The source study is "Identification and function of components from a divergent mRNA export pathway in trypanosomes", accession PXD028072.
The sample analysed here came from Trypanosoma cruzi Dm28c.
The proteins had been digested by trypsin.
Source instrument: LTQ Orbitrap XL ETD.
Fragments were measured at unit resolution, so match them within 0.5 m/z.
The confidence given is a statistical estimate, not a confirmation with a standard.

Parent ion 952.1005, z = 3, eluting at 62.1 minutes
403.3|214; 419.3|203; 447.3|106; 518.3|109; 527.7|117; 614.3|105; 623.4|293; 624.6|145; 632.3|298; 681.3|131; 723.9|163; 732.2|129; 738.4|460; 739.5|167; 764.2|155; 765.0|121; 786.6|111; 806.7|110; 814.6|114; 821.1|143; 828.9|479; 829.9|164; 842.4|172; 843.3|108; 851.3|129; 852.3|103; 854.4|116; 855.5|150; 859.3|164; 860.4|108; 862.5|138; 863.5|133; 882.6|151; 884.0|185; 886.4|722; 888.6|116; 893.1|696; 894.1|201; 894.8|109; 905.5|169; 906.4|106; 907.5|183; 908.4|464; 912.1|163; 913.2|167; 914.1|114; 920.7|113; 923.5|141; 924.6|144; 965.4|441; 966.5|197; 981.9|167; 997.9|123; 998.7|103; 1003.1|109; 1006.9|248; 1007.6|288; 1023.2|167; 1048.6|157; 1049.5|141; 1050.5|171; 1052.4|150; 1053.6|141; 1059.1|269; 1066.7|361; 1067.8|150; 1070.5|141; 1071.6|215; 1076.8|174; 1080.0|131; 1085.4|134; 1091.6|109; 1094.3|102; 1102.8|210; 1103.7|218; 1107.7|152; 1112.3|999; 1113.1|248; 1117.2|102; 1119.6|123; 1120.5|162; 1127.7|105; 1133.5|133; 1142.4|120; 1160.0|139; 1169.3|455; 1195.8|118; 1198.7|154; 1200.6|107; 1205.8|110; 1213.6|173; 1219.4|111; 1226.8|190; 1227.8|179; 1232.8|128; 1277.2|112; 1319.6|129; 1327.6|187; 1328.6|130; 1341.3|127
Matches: {"TDMGLNPLVEGAEGEQM[Oxidation]TGGLDGYVER": "high, 99%"}
Mods: oxidation on M17 | Molecular formula: C118H188N32O46S2 | Monoisotopic mass: 2853.2797 Da | Intensity explained: 43% | Cleavages seen: 14 of 26 | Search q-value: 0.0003 | Protein match: Fructose-bisphosphate aldolase (TCDM_01107, V5DRF2) | Protein's organism: Trypanosoma cruzi | Residues the ladder does not order: T1-D2, M3-L5, P7-L8, V9-E10, G11-A12, G14-Q16, G20-L21, G23-Y24, V25-R27
Peak assignments:
1112.3  y_21++
893.1  y_17++
828.9  y_15++
908.4  y_8+
738.4  y_6+
1169.3  y_22++
965.4  y_9+
1066.7  y_10+
632.3  b_6+
623.4  y_5+
1059.1  b_21++
1006.9  y_19++
403.3  y_3+
966.5  y_9+ isotope
1226.8  b_24++
1327.6  b_13+
1213.6  y_11+
842.4  b_8+
739.5  y_6+ isotope
1198.7  b_12+
1067.8  y_10+ isotope
624.6  y_5+ isotope
923.5  b_9-H2O+
1070.5  b_10+
1328.6  b_13+ isotope
1319.6  y_25++
518.3  b_5+
843.3  b_8+ isotope
614.3  b_6-H2O+